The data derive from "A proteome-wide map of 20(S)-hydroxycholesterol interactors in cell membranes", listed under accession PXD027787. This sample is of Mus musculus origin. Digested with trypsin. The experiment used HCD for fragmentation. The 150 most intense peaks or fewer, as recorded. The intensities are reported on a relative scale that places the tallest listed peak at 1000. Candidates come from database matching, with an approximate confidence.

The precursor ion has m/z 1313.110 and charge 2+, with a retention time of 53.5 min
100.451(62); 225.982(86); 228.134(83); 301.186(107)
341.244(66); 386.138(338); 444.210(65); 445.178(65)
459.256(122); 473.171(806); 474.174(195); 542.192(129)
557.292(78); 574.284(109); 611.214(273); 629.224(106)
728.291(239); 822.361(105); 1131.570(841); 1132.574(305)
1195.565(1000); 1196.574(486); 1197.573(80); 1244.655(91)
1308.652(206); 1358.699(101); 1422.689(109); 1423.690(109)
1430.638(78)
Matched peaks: 301.186 (y3); 459.256 (y5); 574.284 (y6); 822.361 (y8); 1195.565 (y11); 1308.652 (y12); 1422.689 (y13); 386.138 (b3); 473.171 (b4); 1430.638 (b13); 1131.570 (y11-CH4SO); 1244.655 (y12-CH4SO); 1358.699 (y13-CH4SO); 542.192 (b5-H2O); 629.224 (b6-H2O); 728.291 (b7-H2O); 445.178 (a4); 228.134 (internal VQ); 444.210 (internal VQTD); 474.174 (b4 M+1); 1132.574 (y11-CH4SO M+1); 1196.574 (y11 M+1); 1197.573 (y11 M+2); 1423.690 (y13 M+1)
ID: C(pyrocam)ELSSSVQTDINLPYLTM(ox)DASGPK 0.40; or anything else 0.60
Neutral mass: 2624.205 Da